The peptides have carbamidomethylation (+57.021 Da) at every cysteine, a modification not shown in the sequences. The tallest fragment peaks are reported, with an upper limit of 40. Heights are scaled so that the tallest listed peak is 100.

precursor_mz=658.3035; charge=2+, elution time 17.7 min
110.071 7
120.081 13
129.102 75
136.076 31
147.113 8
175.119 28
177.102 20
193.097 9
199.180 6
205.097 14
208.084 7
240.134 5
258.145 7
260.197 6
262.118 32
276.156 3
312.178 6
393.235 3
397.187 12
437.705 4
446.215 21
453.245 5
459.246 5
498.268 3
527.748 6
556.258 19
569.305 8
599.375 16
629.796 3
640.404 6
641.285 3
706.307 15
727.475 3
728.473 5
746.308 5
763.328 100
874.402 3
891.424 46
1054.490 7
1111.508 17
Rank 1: GFGYKGSCFHR
Conf.: secure, 99%
Error: -0.2 ppm; Backbone bonds with an ion: 9 of 10; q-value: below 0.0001; Protein's organism: Homo sapiens; Observed mass: 1314.592 Da
Fragment annotation:
110.071 7 imm. H
120.081 13 imm. F
129.102 75 ?
136.076 31 imm. Y
147.113 8 ?
175.119 28 y1
177.102 20 a2
193.097 9 ?
199.180 6 ?
205.097 14 b2
208.084 7 ?
240.134 5 ?
258.145 7 ?
260.197 6 ?
262.118 32 b3
276.156 3 ?
312.178 6 y2
393.235 3 ?
397.187 12 ?
437.705 4 y7-NH3 2+
446.215 21 y7 2+
453.245 5 ?
459.246 5 y3
498.268 3 ?
527.748 6 y8 2+
556.258 19 y9 2+
569.305 8 ?
599.375 16 ?
629.796 3 y10 2+
640.404 6 ?
641.285 3 ?
706.307 15 y5
727.475 3 ?
728.473 5 ?
746.308 5 y6-NH3
763.328 100 y6
874.402 3 y7-NH3
891.424 46 y7
1054.490 7 y8
1111.508 17 y9

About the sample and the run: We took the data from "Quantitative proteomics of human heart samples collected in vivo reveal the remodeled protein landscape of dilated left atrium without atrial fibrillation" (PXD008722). Biological source: Homo sapiens. Protease used: trypsin. Acquisition details: instrument Q Exactive, fragmentation HCD.